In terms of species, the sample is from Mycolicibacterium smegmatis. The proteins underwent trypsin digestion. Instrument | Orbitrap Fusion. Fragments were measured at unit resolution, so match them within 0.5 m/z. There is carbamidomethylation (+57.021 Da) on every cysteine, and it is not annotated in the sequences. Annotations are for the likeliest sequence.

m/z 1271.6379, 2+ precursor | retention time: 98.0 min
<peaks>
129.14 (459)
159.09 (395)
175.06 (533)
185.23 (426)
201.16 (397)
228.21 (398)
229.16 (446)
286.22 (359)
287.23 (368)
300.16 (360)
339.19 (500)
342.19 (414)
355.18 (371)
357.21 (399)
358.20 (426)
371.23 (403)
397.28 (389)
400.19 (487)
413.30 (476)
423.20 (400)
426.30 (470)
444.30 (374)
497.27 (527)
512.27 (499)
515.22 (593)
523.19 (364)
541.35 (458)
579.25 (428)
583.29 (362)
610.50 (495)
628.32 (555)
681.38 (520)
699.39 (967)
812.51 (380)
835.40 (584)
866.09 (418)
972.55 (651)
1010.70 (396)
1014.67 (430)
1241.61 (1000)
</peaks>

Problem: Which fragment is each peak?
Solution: 1241.61 = y12+, 699.39 = b8+, 972.55 = y9+, 515.22 = b6+, 835.40 = y8+, 628.32 = b7+, 175.06 = y1+, 497.27 = b6-H2O+, 681.38 = b8-H2O+, 400.19 = b5+, 1014.67 = y19++, 579.25 = y5+, 866.09 = y16++, 423.20 = y3+, 159.09 = b2+, 812.51 = b9+, 287.23 = b4+

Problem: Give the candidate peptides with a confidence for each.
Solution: ASGALDLALVFNEGPDHNAAGVFTR
Conf.: secure, 99%

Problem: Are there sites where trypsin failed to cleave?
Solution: There are none.

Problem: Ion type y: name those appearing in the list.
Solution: y1, y3, y5, y8, y9, y12, y16 and y19.

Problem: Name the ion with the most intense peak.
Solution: m/z: 1241.61 | Ion: y12+ | Description: the last 12 residues (GPDHNAAGVFTR), charge 1+

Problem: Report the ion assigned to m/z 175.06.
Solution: The m/z 175.06 peak is y1+, meaning the last residue (R), charge 1+.